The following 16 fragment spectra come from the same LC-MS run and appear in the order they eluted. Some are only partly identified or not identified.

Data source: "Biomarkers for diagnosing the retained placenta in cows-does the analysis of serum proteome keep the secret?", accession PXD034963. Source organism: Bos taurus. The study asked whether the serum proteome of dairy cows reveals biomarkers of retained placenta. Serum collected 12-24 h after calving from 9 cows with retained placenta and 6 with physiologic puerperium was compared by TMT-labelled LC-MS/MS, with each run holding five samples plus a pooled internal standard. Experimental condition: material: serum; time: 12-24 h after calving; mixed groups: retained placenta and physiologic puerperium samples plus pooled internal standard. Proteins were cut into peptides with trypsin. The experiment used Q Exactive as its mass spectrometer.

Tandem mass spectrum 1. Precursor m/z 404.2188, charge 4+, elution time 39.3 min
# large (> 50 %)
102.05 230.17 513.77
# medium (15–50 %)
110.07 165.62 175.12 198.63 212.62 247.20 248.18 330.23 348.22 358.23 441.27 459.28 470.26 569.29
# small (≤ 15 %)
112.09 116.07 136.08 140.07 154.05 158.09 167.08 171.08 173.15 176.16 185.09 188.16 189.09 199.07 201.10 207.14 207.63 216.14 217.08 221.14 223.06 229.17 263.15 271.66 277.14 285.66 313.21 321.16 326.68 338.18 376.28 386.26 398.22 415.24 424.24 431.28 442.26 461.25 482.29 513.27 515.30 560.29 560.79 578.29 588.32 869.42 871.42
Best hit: [TMT6plex]-QTESEDK[TMT6plex]YR, secure, 99%
Elemental formula: C63[13C]8H114N16[15N]2O24
Share of listed intensity explained: 61%
Backbone bonds with an ion: 7 of 8
Neutral mass: 1612.846 Da
Order not fixed by the main ion series: E5-D6
Assigned peaks: 175.12 = y1 +R, 338.18 = y2 +Y, 348.22 = y3^2 +K[TMT6plex], 470.26 = y5^2 +ED, 513.77 = y6^2 +S, 578.29 = y7^2 +E, 358.23 = b1 +[TMT6plex]-Q, 459.28 = b2 +T, 588.32 = b3 +E, 158.09 = y1-NH3, 321.16 = y2-NH3, 461.25 = y5-H2O^2, 569.29 = y7-H2O^2, 441.27 = b2-H2O, 330.23 = a1, 431.28 = a2, 189.09 = internal ES-CO, 199.07 = internal ES-H2O, 217.08 = internal ES, 102.05 = immonium E, 112.09 = immonium R-NH3, 136.08 = immonium Y, 230.17 = whole tag

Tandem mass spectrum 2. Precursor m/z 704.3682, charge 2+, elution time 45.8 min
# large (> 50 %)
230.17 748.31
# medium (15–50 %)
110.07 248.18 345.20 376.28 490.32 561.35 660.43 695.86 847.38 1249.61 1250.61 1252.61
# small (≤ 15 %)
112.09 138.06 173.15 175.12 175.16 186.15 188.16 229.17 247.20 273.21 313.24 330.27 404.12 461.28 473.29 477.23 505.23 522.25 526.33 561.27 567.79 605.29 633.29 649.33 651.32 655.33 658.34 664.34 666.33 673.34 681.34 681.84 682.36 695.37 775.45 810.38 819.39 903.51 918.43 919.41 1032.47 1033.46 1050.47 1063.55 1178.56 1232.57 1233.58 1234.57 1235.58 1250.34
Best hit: [TMT6plex]-DC[Carbamidomethyl]QDVANK[TMT6plex], secure, 99%
Elemental formula: C52[13C]8H100N14[15N]2O20S
Share of listed intensity explained: 55%
Backbone bonds with an ion: 7 of 7
Neutral mass: 1406.722 Da
Order not fixed by the main ion series: none
Assigned peaks: 376.28 = y1 +K[TMT6plex], 490.32 = y2 +N, 561.35 = y3 +A, 660.43 = y4 +V, 775.45 = y5 +D, 903.51 = y6 +Q, 1063.55 = y7 +C[Carbamidomethyl], 345.20 = b1 +[TMT6plex]-D, 505.23 = b2 +C[Carbamidomethyl], 633.29 = b3 +Q, 748.31 = b4 +D, 847.38 = b5 +V, 1032.47 = b7 +AN, 473.29 = y2-NH3, 477.23 = a2, 605.29 = a3, 819.39 = a5, 695.37 = precursor-H2O^2, 695.86 = precursor-NH3^2, 404.12 = internal C[Carbamidomethyl]QD, 230.17 = whole tag

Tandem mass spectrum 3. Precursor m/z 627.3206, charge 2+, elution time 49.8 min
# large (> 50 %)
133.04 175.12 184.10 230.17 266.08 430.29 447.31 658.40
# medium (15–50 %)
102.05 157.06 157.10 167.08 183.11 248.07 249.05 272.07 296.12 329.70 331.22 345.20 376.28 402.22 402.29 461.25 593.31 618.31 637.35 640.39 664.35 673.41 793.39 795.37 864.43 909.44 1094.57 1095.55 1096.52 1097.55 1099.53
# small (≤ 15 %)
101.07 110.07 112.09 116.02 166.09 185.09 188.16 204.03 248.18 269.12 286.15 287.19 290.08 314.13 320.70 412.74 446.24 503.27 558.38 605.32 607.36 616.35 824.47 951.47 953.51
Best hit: [TMT6plex]-DTFAEASQR, secure, 99%
Elemental formula: C50[13C]4H85N14[15N]O19
Share of listed intensity explained: 28%
Backbone bonds with an ion: 8 of 8
Neutral mass: 1252.627 Da
Order not fixed by the main ion series: none
Assigned peaks: 175.12 = y1 +R, 461.25 = y4 +ASQ, 909.44 = y8, 345.20 = b1 +[TMT6plex]-D, 446.24 = b2 +T, 593.31 = b3 +F, 664.35 = b4 +A, 793.39 = b5 +E, 864.43 = b6 +A, 951.47 = b7 +S, 286.15 = y2-NH3, 618.31 = precursor-H2O^2, 101.07 = immonium Q, 102.05 = immonium E, 112.09 = immonium R-NH3, 230.17 = whole tag

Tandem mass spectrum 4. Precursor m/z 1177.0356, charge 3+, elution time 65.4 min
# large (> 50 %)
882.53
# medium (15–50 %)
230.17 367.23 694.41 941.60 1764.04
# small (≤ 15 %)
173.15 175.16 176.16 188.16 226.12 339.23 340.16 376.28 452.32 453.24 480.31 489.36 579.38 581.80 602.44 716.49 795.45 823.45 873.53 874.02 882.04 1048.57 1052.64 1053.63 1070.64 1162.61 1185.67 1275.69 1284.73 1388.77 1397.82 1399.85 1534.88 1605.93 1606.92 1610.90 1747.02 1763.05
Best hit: unidentified
Neutral mass: 3528.085 Da

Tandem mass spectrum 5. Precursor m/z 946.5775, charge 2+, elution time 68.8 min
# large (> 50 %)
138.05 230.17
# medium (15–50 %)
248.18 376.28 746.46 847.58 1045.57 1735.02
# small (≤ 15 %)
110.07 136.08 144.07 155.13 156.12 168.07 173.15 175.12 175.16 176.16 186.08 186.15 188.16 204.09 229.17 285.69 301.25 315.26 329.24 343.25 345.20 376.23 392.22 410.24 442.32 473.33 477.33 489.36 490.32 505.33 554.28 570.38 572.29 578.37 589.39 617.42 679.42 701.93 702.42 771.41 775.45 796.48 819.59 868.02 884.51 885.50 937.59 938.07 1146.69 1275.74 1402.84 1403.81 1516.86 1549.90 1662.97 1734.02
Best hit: unassigned
Neutral mass: 1891.140 Da

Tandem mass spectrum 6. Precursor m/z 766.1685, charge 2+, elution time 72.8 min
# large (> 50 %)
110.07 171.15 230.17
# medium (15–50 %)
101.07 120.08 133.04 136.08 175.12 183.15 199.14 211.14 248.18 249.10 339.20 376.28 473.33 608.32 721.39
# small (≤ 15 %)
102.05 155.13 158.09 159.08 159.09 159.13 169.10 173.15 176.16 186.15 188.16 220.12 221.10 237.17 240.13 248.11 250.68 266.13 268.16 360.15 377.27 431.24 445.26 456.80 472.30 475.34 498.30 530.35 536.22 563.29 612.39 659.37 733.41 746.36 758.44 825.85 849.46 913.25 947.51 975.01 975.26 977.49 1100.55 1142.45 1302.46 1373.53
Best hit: none found
Neutral mass: 1530.322 Da

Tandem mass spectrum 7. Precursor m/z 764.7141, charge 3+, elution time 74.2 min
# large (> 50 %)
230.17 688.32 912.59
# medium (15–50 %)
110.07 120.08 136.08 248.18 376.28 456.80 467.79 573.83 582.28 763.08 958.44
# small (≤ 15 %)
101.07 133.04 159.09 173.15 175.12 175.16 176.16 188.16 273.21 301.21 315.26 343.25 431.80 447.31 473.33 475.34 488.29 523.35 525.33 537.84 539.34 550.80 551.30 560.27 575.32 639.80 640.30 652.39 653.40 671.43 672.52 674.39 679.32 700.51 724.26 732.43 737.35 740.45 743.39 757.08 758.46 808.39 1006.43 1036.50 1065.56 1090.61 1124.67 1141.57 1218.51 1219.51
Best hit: [TMT6plex]-IQTVSFAGGPM[Oxidation]PQNSPMER, probable, 90%
Elemental formula: C95[13C]4H159N26[15N]O31S2
Share of listed intensity explained: 21%
Backbone bonds with an ion: 6 of 18
Neutral mass: 2291.120 Da
Order not fixed by the main ion series: Q2-V4, F6-G9, P10-M11, P12-E18
Assigned peaks: 175.12 = y1 +R, 958.44 = y8, 343.25 = b1 +[TMT6plex]-I, 671.43 = b4 +QTV, 758.46 = b5 +S, 1090.61 = b9, 740.45 = b5-H2O, 315.26 = a1, 101.07 = immonium Q, 120.08 = immonium F, 230.17 = whole tag

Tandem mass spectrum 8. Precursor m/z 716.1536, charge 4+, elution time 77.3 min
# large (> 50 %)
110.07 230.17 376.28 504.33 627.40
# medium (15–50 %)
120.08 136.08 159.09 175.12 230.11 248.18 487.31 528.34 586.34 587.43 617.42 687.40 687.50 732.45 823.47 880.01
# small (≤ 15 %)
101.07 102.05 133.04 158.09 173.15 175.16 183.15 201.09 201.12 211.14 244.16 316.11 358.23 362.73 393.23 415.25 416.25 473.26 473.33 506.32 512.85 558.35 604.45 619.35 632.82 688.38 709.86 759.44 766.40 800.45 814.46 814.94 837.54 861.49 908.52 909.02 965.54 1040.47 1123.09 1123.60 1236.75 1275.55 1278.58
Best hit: [TMT6plex]-QGLVPLVNSVHGSQLGNAEDLQK[TMT6plex], secure, 99%
Elemental formula: C119[13C]8H211N33[15N]2O39
Share of listed intensity explained: 61%
Backbone bonds with an ion: 16 of 22
Neutral mass: 2860.585 Da
Order not fixed by the main ion series: P5-L6, V7-V10, H11-S13
Assigned peaks: 376.28 = y1 +K[TMT6plex], 504.33 = y2 +Q, 617.42 = y3 +L, 732.45 = y4 +D, 861.49 = y5 +E, 358.23 = b1 +[TMT6plex]-Q, 415.25 = b2 +G, 528.34 = b3 +L, 627.40 = b4 +V, 837.54 = b6 +PL, 1236.75 = b10, 759.44 = b13^2 +HGS, 823.47 = b14^2 +Q, 880.01 = b15^2 +L, 908.52 = b16^2 +G, 965.54 = b17^2 +N, 1123.09 = b20^2 +AED, 487.31 = y2-NH3, 244.16 = y2-NH3^2, 814.46 = b14-H2O^2, 814.94 = b14-NH3^2, 183.15 = internal PL-CO, 201.09 = internal AE, 211.14 = internal PL, 316.11 = internal AED, 101.07 = immonium Q, 102.05 = immonium E, 110.07 = immonium H, 230.17 = whole tag, 909.02 = b16^2 isotope, 1123.60 = b20^2 isotope

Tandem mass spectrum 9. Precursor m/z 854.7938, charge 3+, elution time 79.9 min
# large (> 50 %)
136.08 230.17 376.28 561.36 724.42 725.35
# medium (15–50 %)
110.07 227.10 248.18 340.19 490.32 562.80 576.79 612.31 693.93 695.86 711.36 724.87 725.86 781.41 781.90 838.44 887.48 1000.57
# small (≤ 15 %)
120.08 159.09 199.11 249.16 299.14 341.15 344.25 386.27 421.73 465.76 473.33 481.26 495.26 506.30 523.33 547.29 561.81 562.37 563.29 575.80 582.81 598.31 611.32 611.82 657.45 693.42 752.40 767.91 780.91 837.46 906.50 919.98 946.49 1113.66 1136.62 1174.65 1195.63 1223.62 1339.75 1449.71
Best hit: unknown
Neutral mass: 2561.360 Da

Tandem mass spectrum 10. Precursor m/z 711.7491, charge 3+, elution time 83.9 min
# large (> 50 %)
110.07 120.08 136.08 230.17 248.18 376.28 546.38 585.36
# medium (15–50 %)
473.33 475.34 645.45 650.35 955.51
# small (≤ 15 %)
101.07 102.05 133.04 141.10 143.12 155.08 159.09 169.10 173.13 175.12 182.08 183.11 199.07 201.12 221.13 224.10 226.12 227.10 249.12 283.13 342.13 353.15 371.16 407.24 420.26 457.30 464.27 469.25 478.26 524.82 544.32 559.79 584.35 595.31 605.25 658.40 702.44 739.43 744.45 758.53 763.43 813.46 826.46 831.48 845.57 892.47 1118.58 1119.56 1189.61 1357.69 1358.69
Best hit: [TMT6plex]-NLQPGSEYAVSLVAVK[TMT6plex], secure, 99%
Elemental formula: C91[13C]8H163N21[15N]2O28
Share of listed intensity explained: 57%
Backbone bonds with an ion: 13 of 15
Neutral mass: 2132.225 Da
Order not fixed by the main ion series: N1-L2, P4-G5
Assigned peaks: 376.28 = y1 +K[TMT6plex], 475.34 = y2 +V, 546.38 = y3 +A, 645.45 = y4 +V, 758.53 = y5 +L, 845.57 = y6 +S, 457.30 = b2 +[TMT6plex]-NL, 585.36 = b3 +Q, 739.43 = b5 +PG, 826.46 = b6 +S, 955.51 = b7 +E, 1118.58 = b8 +Y, 1189.61 = b9 +A, 1357.69 = b11-H2O, 1358.69 = b11-NH3, 155.08 = internal PG, 173.13 = internal SL-CO, 183.11 = internal SL-H2O, 201.12 = internal SL, 226.12 = internal QP, 371.16 = internal PGSE, 605.25 = internal PGSEYA, 101.07 = immonium Q, 102.05 = immonium E, 136.08 = immonium Y, 230.17 = whole tag

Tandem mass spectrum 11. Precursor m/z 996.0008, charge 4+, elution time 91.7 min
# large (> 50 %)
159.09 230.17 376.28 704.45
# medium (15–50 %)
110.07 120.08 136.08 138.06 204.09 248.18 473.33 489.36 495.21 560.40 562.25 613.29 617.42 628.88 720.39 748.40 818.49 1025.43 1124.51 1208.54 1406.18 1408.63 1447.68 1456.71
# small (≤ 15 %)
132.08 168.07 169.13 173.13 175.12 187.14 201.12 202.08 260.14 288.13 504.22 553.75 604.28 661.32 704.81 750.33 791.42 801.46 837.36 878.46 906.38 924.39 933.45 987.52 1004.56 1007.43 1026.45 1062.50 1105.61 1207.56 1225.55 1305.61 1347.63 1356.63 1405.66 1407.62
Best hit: unidentified
Neutral mass: 3979.974 Da

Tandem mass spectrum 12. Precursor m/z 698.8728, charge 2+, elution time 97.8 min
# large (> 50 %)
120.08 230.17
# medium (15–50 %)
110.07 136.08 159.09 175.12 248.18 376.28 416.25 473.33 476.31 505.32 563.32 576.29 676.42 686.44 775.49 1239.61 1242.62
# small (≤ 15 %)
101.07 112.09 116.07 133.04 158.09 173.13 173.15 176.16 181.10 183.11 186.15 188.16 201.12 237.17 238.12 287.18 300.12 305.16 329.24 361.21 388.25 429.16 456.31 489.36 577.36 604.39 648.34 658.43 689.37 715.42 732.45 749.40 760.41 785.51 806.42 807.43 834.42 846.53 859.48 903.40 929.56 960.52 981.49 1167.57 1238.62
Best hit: [TMT6plex]-WFWGPTAFR, favoured, 75% / something else, outside chance, 25%
Neutral mass: 1395.731 Da
Assigned peaks: 175.12 = y1 +R, 648.34 = y6, 834.42 = y7 +W, 981.49 = y8 +F, 416.25 = b1 +[TMT6plex]-W, 563.32 = b2 +F, 749.40 = b3 +W, 806.42 = b4 +G, 158.09 = y1-NH3, 305.16 = y2-NH3, 388.25 = a1, 112.09 = immonium R-NH3, 120.08 = immonium F, 159.09 = immonium W, 230.17 = whole tag

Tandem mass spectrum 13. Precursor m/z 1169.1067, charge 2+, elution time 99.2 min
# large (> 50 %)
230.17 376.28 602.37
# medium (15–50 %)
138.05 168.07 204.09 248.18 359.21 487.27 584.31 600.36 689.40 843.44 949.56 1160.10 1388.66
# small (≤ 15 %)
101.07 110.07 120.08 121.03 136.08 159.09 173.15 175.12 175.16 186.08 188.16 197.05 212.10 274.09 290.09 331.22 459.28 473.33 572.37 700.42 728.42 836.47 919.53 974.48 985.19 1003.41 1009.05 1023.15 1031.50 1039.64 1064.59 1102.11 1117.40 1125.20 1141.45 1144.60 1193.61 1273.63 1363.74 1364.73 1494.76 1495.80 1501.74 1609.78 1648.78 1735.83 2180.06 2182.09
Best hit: [TMT6plex]-EQLQDMGLEDLFSPEK[TMT6plex], secure, 99%
Elemental formula: C97[13C]8H167N21[15N]2O34S
Share of listed intensity explained: 65%
Backbone bonds with an ion: 14 of 15
Neutral mass: 2336.199 Da
Order not fixed by the main ion series: P14-E15
Assigned peaks: 376.28 = y1 +K[TMT6plex], 602.37 = y3 +PE, 689.40 = y4 +S, 836.47 = y5 +F, 949.56 = y6 +L, 1064.59 = y7 +D, 1193.61 = y8 +E, 1363.74 = y10 +GL, 1494.76 = y11 +M, 1609.78 = y12 +D, 359.21 = b1 +[TMT6plex]-E, 487.27 = b2 +Q, 600.36 = b3 +L, 728.42 = b4 +Q, 843.44 = b5 +D, 974.48 = b6 +M, 1031.50 = b7 +G, 1144.60 = b8 +L, 1273.63 = b9 +E, 1388.66 = b10 +D, 1501.74 = b11 +L, 1648.78 = b12 +F, 1735.83 = b13 +S, 331.22 = a1, 459.28 = a2, 572.37 = a3, 700.42 = a4, 1160.10 = precursor-H2O^2, 101.07 = immonium Q, 120.08 = immonium F, 230.17 = whole tag, 1364.73 = y10 isotope

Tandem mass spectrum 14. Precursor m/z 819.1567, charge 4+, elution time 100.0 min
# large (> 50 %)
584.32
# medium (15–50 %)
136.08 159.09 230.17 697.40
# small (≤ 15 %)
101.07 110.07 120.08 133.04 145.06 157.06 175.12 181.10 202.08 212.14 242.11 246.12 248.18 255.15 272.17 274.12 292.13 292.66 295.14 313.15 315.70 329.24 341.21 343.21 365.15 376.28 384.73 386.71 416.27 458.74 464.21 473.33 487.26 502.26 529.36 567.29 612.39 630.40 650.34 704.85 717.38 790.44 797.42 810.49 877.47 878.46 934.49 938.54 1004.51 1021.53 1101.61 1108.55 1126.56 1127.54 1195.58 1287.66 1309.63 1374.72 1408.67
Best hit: [TMT6plex]-VSITC[Carbamidomethyl]SGSSSNVGNGYVSWYQLIPGSAPR at M+1, probable, 90%
Elemental formula: C140[13C]4H223N38[15N]O46S
Share of listed intensity explained: 76%
Backbone bonds with an ion: 21 of 28
Neutral mass: 3272.598 Da (M+1 peak)
Order not fixed by the main ion series: V12-V17, S18-W19, G25-S26
Assigned peaks: 175.12 = y1 +R, 272.17 = y2 +P, 343.21 = y3 +A, 487.26 = y5 +GS, 584.32 = y6 +P, 292.66 = y6^2, 697.40 = y7 +I, 810.49 = y8 +L, 938.54 = y9 +Q, 1101.61 = y10 +Y, 1374.72 = y12 +SW, 1126.56 = y21^2, 329.24 = b1 +[TMT6plex]-V, 416.27 = b2 +S, 529.36 = b3 +I, 630.40 = b4 +T, 790.44 = b5 +C[Carbamidomethyl], 877.47 = b6 +S, 934.49 = b7 +G, 1021.53 = b8 +S, 1108.55 = b9 +S, 1195.58 = b10 +S, 1309.63 = b11 +N, 255.15 = y2-NH3, 567.29 = y6-NH3, 612.39 = b4-H2O, 145.06 = internal SG, 202.08 = internal SN, 242.11 = internal PGS, 246.12 = internal SW-CO, 274.12 = internal SW, 292.13 = internal YQ, 313.15 = internal PGSA, 101.07 = immonium Q, 133.04 = immonium C(cam), 136.08 = immonium Y, 159.09 = immonium W, 230.17 = whole tag

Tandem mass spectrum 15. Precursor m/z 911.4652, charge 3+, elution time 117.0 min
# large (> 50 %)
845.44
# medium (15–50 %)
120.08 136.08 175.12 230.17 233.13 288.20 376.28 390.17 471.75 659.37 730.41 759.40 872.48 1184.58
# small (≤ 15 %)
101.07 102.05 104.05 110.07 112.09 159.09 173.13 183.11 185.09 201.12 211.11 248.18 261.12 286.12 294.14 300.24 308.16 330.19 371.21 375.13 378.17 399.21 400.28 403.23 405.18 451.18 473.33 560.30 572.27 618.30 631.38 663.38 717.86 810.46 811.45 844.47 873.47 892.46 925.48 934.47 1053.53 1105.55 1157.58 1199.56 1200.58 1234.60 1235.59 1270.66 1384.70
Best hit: not identified
Neutral mass: 2731.374 Da

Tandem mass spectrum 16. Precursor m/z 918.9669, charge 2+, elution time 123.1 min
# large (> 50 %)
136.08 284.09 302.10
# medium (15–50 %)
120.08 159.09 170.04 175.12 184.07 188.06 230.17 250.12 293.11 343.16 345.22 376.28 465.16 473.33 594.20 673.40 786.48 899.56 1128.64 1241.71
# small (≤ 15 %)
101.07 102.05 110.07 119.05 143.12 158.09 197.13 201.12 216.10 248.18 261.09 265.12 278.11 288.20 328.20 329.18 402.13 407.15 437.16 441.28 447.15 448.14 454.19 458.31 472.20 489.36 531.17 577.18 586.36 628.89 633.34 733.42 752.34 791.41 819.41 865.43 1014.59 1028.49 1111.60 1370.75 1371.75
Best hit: unassigned
Neutral mass: 1835.919 Da